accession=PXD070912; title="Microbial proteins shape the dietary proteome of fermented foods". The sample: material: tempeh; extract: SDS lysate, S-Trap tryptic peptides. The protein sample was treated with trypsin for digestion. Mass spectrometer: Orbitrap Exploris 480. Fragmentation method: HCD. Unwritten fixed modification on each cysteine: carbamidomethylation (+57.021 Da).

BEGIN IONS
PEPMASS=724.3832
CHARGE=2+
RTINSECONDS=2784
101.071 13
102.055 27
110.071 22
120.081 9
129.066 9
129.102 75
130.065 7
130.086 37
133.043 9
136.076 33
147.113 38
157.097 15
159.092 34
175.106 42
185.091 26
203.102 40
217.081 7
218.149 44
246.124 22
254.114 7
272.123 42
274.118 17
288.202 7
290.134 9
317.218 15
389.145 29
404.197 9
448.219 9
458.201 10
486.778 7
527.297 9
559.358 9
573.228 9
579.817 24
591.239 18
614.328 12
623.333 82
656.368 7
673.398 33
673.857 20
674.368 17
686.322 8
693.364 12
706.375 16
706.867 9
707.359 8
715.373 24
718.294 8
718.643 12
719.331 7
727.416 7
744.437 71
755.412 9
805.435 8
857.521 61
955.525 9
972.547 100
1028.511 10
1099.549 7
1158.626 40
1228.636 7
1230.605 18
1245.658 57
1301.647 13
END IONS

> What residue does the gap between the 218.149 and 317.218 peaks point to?
It works out to 99.069, which fits valine (V) (residue mass 99.068).

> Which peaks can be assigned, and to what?
147.113 (y1+) | 218.149 (y2+) | 317.218 (y3+) | 559.358 (y5+) | 673.398 (y6+) | 744.437 (y7+) | 857.521 (y8+) | 972.547 (y9+) | 486.778 (y9++) | 1158.626 (y10+) | 579.817 (y10++) | 1245.658 (y11+) | 623.333 (y11++) | 673.857 (y12++) | 203.102 (b2+) | 290.134 (b3+) | 591.239 (b5+) | 1230.605 (b11+) | 1301.647 (b12+) | 129.102 (y1-H2O+) | 130.086 (y1-NH3+) | 656.368 (y6-NH3+) | 727.416 (y7-NH3+) | 955.525 (y9-NH3+) | 1228.636 (y11-NH3+) | 614.328 (y11-H2O++) | 185.091 (b2-H2O+) | 272.123 (b3-H2O+) | 458.201 (b4-H2O+) | 573.228 (b5-H2O+) | 175.106 (a2+) | 715.373 (precursor-H2O++) | 246.124 (int(SW-CO)) | 274.118 (int(SW)) | 389.145 (int(SWD)) | 159.092 (imm(W))

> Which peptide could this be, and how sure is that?
TTSWDLANNKVAK
Estimated probability: 99%

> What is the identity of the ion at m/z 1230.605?
At m/z 1230.605: b11+, corresponding to the first 11 residues (TTSWDLANNKV), charge 1+.

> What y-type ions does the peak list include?
y1, y2, y3, y5, y6, y7, y8, y9, y10, y11 and y12.

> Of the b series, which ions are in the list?
b2, b3, b5, b11 and b12.